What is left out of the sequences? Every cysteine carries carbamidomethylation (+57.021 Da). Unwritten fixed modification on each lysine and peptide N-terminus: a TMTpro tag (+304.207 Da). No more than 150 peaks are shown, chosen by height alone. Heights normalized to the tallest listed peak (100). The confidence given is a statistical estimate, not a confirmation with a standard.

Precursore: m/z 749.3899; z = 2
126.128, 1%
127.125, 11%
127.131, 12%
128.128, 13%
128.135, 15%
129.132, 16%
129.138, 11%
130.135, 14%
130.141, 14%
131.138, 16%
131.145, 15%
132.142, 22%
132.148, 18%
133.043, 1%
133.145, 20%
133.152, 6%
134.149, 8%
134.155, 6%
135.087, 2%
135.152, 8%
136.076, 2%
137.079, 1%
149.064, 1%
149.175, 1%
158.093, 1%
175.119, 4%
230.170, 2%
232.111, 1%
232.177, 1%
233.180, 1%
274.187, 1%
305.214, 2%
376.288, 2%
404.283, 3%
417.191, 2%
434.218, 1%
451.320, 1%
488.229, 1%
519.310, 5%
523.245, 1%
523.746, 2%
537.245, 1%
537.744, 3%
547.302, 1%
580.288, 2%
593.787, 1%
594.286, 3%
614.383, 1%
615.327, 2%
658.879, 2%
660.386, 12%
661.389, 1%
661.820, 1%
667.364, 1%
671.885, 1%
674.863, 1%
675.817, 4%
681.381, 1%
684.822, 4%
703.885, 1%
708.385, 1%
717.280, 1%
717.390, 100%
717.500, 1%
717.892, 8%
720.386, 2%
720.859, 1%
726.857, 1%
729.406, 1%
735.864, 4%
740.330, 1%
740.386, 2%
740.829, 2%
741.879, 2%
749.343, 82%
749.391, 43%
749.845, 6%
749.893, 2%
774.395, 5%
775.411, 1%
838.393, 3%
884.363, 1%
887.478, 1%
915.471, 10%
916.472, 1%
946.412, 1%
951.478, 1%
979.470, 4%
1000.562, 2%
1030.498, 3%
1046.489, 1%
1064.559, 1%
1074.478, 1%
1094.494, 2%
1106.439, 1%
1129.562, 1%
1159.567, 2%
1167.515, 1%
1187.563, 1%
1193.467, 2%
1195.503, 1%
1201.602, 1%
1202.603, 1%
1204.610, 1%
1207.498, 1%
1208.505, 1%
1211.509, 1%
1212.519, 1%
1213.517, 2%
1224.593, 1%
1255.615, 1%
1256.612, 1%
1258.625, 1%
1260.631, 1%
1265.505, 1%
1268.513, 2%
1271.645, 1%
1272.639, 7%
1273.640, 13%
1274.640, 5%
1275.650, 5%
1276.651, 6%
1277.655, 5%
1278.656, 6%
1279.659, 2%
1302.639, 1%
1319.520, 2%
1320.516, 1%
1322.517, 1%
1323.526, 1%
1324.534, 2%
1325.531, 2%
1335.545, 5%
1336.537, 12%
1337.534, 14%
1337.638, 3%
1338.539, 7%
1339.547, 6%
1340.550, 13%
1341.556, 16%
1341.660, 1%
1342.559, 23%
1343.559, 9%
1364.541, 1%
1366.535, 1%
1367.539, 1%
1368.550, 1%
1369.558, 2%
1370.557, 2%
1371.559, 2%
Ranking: {"VDGM(+15.99)DILCVR": "90%"}
Mods: oxidation on M4
Share of listed intensity explained: 56%
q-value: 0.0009
Precursor neutral mass: 1496.765 Da
Fragment ions: 126.128 reporter ion, 127.125 reporter ion, 127.131 reporter ion, 128.128 reporter ion, 128.135 reporter ion, 129.132 reporter ion, 129.138 reporter ion, 130.135 reporter ion, 130.141 reporter ion, 131.138 reporter ion, 131.145 reporter ion, 132.142 reporter ion, 132.148 reporter ion, 133.043 Imm-C(cam), 133.145 reporter ion, 133.152 reporter ion, 134.149 reporter ion, 134.155 reporter ion, 135.152 reporter ion, 158.093 y1-NH3, 175.119 y1, 274.187 y2, 305.214 whole tag, 376.288 a1, 404.283 b1, 417.191 y3-NH3, 434.218 y3, 519.310 b2, 547.302 y4, 660.386 y5, 661.389 y5 13C, 717.390 precursor-CH4SO(2+), 717.892 precursor-CH4SO(2+) 13C, 740.386 precursor-H2O(2+), 749.391 precursor(2+), 749.893 precursor(2+) 13C, 774.395 b5-CH4SO, 775.411 y6, 838.393 b5, 887.478 b6-CH4SO, 915.471 y8-CH4SO, 916.472 y8-CH4SO 13C, 951.478 b6, 979.470 y8, 1000.562 b7-CH4SO, 1030.498 y9-CH4SO, 1064.559 b7, 1094.494 y9, 1224.593 b8

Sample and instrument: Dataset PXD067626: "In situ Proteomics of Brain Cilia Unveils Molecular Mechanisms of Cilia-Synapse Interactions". Sampled organism(s): Mus musculus. Proteolysis: trypsin. Fragmentation method: HCD.